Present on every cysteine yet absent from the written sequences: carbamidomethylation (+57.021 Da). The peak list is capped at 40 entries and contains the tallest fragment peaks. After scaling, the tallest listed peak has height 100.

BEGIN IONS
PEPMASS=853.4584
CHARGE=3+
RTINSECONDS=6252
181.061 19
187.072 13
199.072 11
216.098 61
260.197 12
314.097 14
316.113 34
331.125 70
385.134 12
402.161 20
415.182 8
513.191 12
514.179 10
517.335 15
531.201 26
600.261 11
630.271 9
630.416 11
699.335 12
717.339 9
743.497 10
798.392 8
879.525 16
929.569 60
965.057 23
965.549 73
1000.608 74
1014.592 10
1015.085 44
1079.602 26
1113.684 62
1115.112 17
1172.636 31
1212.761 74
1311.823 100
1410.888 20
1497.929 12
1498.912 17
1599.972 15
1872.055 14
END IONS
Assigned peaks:
ion	m/z
y2 +IK	260.197
y4 +KE	517.335
y5 +L	630.416
y6 +I	743.497
y8 +GE	929.569
y9 +A	1000.608
y10 +L	1113.684
y11 +V	1212.761
y12 +V	1311.823
y13 +V	1410.888
y14 +S	1497.929
y18	1872.055
y19 2+ +G	965.057
y20 2+ +V	1014.592
b2 +SQ	216.098
b3 +D	331.125
b4 +A	402.161
b5 +E	531.201
b6 +V	630.271
b2-NH3	199.072
b3-NH3	314.097
b4-NH3	385.134
b5-H2O	513.191
b5-NH3	514.179
int DA	187.072
int DAE	316.113
int DAEV	415.182
Possible peptides:
- SQDAEVGDGTTSVVVLAGEILKEIK (prob. 99%)
Formula: C110H188N28O41
Theoretical neutral mass: 2557.3487 Da
Precursor error: +1.8 ppm
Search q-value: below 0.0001
Taxon: Sordaria macrospora
Precursor neutral mass: 2557.353 Da
Stretches of unproven order: S1-Q2, D8-T11, G18-E19, K22-E23, I24-K25

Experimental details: This sample is of Sordaria macrospora origin. The sample: strain: R19027 (wild type); genotype: wild type; genome: PRJNA391581; material: mycelium; time: 7 days; medium: BMM liquid medium; method: trypsin digestion, pH 8. The protease used was trypsin.